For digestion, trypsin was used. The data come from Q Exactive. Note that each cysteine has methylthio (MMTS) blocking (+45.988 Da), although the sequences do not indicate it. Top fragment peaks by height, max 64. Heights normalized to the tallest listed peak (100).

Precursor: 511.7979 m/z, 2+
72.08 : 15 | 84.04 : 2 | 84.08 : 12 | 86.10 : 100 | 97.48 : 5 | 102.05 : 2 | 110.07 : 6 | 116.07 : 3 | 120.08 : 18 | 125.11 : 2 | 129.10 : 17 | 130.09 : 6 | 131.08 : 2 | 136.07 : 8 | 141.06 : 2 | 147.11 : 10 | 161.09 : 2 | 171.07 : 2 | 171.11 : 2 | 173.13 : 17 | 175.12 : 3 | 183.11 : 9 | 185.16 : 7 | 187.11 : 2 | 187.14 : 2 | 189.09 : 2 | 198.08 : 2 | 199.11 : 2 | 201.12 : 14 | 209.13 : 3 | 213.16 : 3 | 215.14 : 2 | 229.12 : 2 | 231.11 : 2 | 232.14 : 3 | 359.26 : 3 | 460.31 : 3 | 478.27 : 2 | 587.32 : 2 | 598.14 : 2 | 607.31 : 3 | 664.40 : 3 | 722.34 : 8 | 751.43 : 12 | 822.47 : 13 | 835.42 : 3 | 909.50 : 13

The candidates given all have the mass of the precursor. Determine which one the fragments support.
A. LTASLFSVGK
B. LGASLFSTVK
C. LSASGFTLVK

C: LSASGFTLVK.

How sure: 99%
Ions assigned:
m/z 72.08: imm. V
m/z 84.08: imm. K-NH3
m/z 86.10: imm. L/I
m/z 120.08: imm. F
m/z 129.10: y1-H2O
m/z 130.09: y1-NH3
m/z 147.11: y1
m/z 173.13: a2
m/z 183.11: b2-H2O
m/z 185.16: int(LV-CO)
m/z 187.14: int(TL-CO)
m/z 201.12: b2
m/z 213.16: int(LV)
m/z 215.14: int(TL)
m/z 359.26: y3
m/z 460.31: y4
m/z 664.40: y6
m/z 751.43: y7
m/z 822.47: y8
m/z 909.50: y9